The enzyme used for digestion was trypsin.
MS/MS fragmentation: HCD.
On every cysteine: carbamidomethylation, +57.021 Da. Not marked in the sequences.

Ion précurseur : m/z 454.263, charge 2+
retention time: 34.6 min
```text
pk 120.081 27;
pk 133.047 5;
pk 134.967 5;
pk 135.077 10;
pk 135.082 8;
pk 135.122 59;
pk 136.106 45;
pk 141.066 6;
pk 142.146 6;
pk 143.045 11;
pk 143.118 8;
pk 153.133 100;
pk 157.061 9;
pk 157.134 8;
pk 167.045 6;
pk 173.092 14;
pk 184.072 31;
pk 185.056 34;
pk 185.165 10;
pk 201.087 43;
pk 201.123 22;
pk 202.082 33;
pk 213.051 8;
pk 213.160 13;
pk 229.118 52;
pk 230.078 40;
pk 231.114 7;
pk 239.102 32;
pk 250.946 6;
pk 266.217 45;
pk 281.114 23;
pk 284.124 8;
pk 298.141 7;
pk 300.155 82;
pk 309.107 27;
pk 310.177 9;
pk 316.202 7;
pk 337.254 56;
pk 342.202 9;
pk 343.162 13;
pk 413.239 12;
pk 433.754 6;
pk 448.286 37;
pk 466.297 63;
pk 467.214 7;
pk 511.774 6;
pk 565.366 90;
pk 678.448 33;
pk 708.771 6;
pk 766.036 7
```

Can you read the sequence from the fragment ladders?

Precursor neutral mass is 906.511 Da (m/z 454.263, charge state 2+).

y ladder, read from the C-terminal end, beginning with water plus a proton (19.018):
y1 153.133: +134.115 = K(+6.02)
y2 266.217: +113.084 = L/I
y3 337.254: +71.037 = A
y4 466.297: +129.043 = E
y5 565.366: +99.069 = V
y6 678.448: +113.082 = L/I
Last y ion to MH+: 229.07 = a gap that fits D + N (order open)

In the b series, reading runs from the N-terminus and begins at a proton (1.007):
b2 230.078: +229.071 = a gap that fits D + N (order open)
b3 343.162: +113.084 = L/I

The steps fix <229.071>LVEALK[Label:13C(6)], where a mass stands for residues that they leave open. L stands for leucine or isoleucine, which have the same mass.

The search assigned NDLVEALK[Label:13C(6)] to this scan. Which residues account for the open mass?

229.071 = ND (calculated 229.070)
Its calculated mass is 906.512 Da, and the precursor gives 906.511.

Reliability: near certain
Peak annotations: 135.122 y(1)-H2O; 136.106 y(1)-NH3; 153.133 y(1); 173.092 int EA-CO; 185.165 int LV-CO; 201.087 int EA; 201.123 int DL-CO; 202.082 a(2); 213.051 b(2)-NH3; 213.160 int LV; 229.118 int DL; 230.078 b(2); 266.217 y(2); 300.155 int VEA; 337.254 y(3); 342.202 int LVE; 343.162 b(3); 413.239 int LVEA; 448.286 y(4)-H2O; 466.297 y(4); 565.366 y(5); 678.448 y(6)